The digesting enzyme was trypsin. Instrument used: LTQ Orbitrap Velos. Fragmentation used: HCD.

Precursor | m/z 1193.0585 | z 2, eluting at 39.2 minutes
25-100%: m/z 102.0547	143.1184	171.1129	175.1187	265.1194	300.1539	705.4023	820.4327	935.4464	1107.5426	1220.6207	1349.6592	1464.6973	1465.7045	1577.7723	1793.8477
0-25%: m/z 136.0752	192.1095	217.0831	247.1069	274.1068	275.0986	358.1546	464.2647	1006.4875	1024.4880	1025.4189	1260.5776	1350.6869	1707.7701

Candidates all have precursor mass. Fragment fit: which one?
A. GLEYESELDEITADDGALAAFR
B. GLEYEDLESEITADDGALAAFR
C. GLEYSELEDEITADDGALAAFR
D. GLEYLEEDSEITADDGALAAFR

Chosen: A (GLEYESELDEITADDGALAAFR).

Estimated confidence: 0.99
Ion assignments: 175.1187 = y1 +R, 464.2647 = y4 +AAF, 705.4023 = y7 +GAL, 820.4327 = y8 +D, 935.4464 = y9 +D, 1006.4875 = y10 +A, 1107.5426 = y11 +T, 1220.6207 = y12 +I, 1349.6592 = y13 +E, 1464.6973 = y14 +D, 1577.7723 = y15 +L, 1793.8477 = y17 +SE, 171.1129 = b2 +GL, 300.1539 = b3 +E, 1260.5776 = b11-H2O, 143.1184 = a2, 217.0831 = ES internal, 102.0547 = immonium E, 136.0752 = immonium Y, 1465.7045 = y14+i